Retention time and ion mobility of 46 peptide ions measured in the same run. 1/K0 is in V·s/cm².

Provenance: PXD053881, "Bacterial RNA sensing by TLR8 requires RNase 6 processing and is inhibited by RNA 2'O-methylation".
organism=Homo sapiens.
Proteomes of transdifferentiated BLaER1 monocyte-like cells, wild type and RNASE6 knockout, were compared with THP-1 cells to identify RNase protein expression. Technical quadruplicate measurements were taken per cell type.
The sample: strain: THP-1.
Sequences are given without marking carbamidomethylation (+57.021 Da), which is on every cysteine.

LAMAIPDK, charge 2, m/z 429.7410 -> 1/K0 0.759, RT 36.6 min
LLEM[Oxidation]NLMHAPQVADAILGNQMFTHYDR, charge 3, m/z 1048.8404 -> 1/K0 1.250, RT 84.9 min
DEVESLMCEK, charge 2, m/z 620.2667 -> 1/K0 0.924, RT 44.8 min
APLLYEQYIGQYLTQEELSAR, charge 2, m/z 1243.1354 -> 1/K0 1.309, RT 88.1 min
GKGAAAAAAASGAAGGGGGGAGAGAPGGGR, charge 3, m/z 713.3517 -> 1/K0 1.023, RT 11.6 min
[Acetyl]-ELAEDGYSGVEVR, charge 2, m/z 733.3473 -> 1/K0 0.990, RT 51.8 min
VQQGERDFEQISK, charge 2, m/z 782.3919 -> 1/K0 1.034, RT 19.3 min
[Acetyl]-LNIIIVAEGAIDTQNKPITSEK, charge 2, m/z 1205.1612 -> 1/K0 1.460, RT 87.1 min
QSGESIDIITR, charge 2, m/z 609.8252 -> 1/K0 0.927, RT 39.0 min
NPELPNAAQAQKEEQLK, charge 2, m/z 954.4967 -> 1/K0 1.179, RT 32.9 min
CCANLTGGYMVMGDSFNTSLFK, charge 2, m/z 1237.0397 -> 1/K0 1.287, RT 85.0 min
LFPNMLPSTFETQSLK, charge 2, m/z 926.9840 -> 1/K0 1.119, RT 82.4 min
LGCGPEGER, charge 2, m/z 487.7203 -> 1/K0 0.806, RT 7.7 min
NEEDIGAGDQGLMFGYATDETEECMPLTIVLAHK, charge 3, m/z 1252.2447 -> 1/K0 1.141, RT 88.6 min
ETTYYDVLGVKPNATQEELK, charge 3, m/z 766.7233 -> 1/K0 0.921, RT 63.4 min
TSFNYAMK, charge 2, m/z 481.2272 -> 1/K0 0.818, RT 27.2 min
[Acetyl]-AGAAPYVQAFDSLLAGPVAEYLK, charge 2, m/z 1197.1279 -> 1/K0 1.331, RT 95.3 min
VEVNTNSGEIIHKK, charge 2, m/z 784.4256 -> 1/K0 1.042, RT 14.1 min
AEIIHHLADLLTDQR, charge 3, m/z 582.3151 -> 1/K0 0.828, RT 69.7 min
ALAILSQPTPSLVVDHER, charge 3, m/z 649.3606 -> 1/K0 0.884, RT 68.2 min
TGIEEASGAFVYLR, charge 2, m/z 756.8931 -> 1/K0 1.012, RT 70.6 min
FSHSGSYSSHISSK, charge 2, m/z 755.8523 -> 1/K0 1.046, RT 7.5 min
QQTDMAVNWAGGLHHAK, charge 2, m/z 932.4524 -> 1/K0 1.156, RT 35.5 min
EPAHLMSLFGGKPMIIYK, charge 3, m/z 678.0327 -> 1/K0 0.956, RT 73.5 min
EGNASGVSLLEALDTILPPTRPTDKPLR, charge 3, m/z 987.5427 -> 1/K0 1.042, RT 88.5 min
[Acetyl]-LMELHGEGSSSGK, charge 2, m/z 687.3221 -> 1/K0 0.990, RT 31.3 min
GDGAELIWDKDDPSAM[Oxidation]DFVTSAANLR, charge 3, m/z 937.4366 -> 1/K0 0.987, RT 80.3 min
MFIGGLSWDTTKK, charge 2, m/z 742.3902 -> 1/K0 1.080, RT 64.4 min
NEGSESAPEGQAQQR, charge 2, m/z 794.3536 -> 1/K0 0.979, RT 6.9 min
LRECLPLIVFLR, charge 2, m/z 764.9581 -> 1/K0 1.047, RT 83.6 min
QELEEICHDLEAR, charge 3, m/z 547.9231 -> 1/K0 0.850, RT 52.6 min
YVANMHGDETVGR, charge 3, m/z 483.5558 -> 1/K0 0.770, RT 14.4 min
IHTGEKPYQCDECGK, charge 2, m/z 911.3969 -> 1/K0 1.052, RT 7.3 min
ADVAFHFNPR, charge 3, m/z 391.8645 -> 1/K0 0.743, RT 37.6 min
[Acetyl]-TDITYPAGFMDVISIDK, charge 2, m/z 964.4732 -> 1/K0 1.148, RT 91.0 min
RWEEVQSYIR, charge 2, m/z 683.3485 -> 1/K0 0.982, RT 42.5 min
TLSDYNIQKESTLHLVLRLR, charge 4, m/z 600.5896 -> 1/K0 0.845, RT 67.2 min
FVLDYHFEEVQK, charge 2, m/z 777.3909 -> 1/K0 1.047, RT 63.4 min
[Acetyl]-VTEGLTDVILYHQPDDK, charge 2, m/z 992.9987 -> 1/K0 1.214, RT 75.2 min
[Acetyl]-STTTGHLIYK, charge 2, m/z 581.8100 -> 1/K0 0.883, RT 20.2 min
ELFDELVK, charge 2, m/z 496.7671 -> 1/K0 0.837, RT 66.3 min
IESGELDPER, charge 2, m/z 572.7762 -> 1/K0 0.851, RT 21.6 min
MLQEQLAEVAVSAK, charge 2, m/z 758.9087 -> 1/K0 1.065, RT 62.0 min
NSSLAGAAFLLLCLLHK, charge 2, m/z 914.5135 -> 1/K0 1.220, RT 94.2 min
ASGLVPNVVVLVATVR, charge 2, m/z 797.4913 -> 1/K0 1.057, RT 87.9 min
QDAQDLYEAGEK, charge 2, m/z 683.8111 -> 1/K0 0.941, RT 24.3 min